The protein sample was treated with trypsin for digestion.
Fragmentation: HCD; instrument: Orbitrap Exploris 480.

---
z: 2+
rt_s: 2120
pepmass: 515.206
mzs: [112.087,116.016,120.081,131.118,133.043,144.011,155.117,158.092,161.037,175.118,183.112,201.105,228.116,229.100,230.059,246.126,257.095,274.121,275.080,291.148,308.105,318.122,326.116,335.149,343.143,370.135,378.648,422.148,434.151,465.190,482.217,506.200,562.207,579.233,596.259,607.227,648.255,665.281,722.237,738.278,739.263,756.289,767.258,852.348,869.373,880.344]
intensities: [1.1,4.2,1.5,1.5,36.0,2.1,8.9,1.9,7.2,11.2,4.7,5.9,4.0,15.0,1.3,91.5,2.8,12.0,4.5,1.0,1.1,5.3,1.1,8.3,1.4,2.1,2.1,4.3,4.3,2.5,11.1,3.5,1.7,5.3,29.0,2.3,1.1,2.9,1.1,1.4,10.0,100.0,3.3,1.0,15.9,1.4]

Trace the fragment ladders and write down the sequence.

Neutral mass 1028.397 Da (precursor m/z 515.206, 2+).

y series, read from the C-terminus, beginning at water plus a proton (19.018):
y1 175.118: +156.100 = R
y2 335.149: +160.031 = C(+57.02)
y3 482.217: +147.068 = F
y4 596.259: +114.042 = N
y5 756.289: +160.030 = C(+57.02)
y6 869.373: +113.084 = L/I
Intact peptide (MH+) less the final y ion: 160.03 = C(+57.02)

The b series goes from the N-terminus, and its starting value is a proton (1.007):
b2 274.121: +273.114 = a gap that may be C(+57.02) + L/I, or S + W (this step gives no order)
b3 434.151: +160.030 = C(+57.02)

For the matched peptide, C(cam)LC(cam)NFC(cam)R, the calculated mass is 1028.399 Da. The mass differences alone cannot distinguish L from I.

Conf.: 99%
Labelled peaks:
* 112.087 = Imm-R-NH3
* 120.081 = Imm-F
* 133.043 = a1
* 158.092 = y1-NH3
* 175.118 = y1
* 246.126 = a2
* 274.121 = b2
* 275.080 = internal-C(cam)N
* 308.105 = internal-FC(cam)
* 318.122 = y2-NH3
* 335.149 = y2
* 370.135 = y5-NH3 2+
* 378.648 = y5 2+
* 422.148 = internal-C(cam)NF
* 434.151 = b3
* 465.190 = y3-NH3
* 482.217 = y3
* 506.200 = prec-H2O 2+
* 579.233 = y4-NH3
* 596.259 = y4
* 739.263 = y5-NH3
* 756.289 = y5
* 852.348 = y6-NH3
* 869.373 = y6